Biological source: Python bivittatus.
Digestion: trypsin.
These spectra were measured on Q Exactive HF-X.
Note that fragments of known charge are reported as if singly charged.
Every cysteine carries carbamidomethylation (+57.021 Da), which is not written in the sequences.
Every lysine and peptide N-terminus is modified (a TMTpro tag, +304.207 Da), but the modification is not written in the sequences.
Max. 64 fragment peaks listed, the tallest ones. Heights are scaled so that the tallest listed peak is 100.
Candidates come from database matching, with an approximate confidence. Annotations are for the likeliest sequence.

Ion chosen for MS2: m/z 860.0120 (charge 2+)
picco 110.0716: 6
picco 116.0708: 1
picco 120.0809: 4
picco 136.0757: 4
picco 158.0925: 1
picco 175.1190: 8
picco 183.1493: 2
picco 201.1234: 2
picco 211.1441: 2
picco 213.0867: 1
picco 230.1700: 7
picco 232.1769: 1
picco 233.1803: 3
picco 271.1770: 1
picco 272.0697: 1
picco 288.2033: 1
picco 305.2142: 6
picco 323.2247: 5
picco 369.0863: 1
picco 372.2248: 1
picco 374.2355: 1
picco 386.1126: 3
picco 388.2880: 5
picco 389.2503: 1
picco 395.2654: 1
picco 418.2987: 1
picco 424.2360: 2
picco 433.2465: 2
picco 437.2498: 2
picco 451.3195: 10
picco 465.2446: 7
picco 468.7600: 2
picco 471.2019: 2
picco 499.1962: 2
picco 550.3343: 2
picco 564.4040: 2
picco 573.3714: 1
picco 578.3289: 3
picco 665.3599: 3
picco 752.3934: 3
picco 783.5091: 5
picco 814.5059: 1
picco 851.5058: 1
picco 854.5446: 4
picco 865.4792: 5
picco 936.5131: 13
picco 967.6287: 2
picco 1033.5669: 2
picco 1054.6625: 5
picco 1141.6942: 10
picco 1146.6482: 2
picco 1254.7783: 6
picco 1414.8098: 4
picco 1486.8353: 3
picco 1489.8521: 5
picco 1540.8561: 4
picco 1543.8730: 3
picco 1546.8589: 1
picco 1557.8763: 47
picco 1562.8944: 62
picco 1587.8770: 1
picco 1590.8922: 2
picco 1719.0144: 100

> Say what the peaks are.
175.1190 is y1, 288.2033 is y2, 389.2503 is y3, 573.3714 is y5, 783.5091 is y7, 854.5446 is y8, 967.6287 is y9, 1054.6625 is y10, 1141.6942 is y11, 1254.7783 is y12, 465.2446 is b1, 578.3289 is b2, 665.3599 is b3, 752.3934 is b4, 865.4792 is b5, 936.5131 is b6, 1033.5669 is b7, 1146.6482 is b8, 158.0925 is y1-NH3, 271.1770 is y2-NH3, 372.2248 is y3-NH3, 437.2498 is a1, 550.3343 is a2, 851.5058 is parent-NH3 2+, 1719.0144 is parent, 395.2654 is internal LAPI, 305.2142 is cleaved tag

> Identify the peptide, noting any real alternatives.
CLSSLAPILATIR
Reliability: 99%

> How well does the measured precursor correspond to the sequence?
theoretical_mz=860.0115; error=+0.5 ppm.

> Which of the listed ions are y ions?
y1, y2, y3, y5, y7, y8, y9, y10, y11 and y12.

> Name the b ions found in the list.
b1, b2, b3, b4, b5, b6, b7 and b8.

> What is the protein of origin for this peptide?
WD repeat-containing protein 76 (WDR76, A0A9F5IVH8), residues 337 to 349.